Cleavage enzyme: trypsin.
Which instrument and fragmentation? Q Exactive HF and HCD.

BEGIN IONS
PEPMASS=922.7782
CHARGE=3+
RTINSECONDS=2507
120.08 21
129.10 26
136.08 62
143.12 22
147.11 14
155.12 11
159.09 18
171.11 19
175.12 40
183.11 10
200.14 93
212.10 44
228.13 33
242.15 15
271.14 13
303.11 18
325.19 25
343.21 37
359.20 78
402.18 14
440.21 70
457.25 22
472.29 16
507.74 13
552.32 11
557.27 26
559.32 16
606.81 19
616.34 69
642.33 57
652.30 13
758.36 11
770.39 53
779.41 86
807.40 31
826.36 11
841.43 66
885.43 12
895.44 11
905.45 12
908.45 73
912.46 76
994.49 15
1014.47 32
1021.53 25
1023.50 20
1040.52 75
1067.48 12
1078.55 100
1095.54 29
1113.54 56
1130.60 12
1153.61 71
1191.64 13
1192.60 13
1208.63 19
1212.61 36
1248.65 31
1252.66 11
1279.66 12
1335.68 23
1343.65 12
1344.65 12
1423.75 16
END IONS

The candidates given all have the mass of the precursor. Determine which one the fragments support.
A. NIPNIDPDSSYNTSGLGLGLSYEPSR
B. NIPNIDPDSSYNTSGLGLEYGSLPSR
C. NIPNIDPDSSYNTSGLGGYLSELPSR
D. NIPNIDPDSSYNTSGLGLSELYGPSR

B, that is, NIPNIDPDSSYNTSGLGLEYGSLPSR. Matched fragment ions of the b and y series: 11 for A, 15 for B, 11 for C and 11 for D.

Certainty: 99%
Identified fragments: imm. Y (136.08); y1 (175.12); a2 (200.14); b2 (228.13); b3 (325.19); y3 (359.20); PNID internal (440.21); y4 (472.29); b5 (552.32); y5 (559.32); y6 (616.34); PNIDPD internal (652.30); y7 (779.41); y8 (908.45); y9 (1021.53); y10 (1078.55); y11 (1191.64); y12 (1248.65); y13 (1335.68)